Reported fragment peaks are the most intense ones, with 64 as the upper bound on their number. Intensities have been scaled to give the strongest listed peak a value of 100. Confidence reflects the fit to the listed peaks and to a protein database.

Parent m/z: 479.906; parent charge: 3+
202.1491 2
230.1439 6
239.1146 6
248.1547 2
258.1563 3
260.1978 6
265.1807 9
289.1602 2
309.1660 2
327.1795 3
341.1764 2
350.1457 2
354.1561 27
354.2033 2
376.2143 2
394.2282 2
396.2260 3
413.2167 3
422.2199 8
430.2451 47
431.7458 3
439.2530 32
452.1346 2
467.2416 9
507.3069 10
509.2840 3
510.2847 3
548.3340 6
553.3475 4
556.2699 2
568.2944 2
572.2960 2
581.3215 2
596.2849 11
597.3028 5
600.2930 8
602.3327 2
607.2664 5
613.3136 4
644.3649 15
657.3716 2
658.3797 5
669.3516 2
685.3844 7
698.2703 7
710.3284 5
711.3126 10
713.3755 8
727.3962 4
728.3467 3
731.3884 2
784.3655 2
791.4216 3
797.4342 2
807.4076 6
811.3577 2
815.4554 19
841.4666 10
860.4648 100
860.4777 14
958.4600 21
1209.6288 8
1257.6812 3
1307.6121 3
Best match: LQTHPS[+79.9663]LASQGSK[+4.0251]
Confidence in the match: tentative
Measured neutral mass: 1436.696 Da
Fragment assignments: 510.2847: y5, 581.3215: y6 +A, 958.4600: y9 +PS[+79.9663]L, 289.1602: b5(2+), 860.4777: y9-H3PO4, 1307.6121: y12-NH3

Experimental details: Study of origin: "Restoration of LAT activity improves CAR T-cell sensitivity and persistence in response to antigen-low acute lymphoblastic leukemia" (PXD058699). In terms of species, the sample is from Homo sapiens. Protease: trypsin. Instrument: Q Exactive HF-X. These are deconvoluted peaks, so an ion of higher charge, the precursor included, can appear at its 1+ m/z.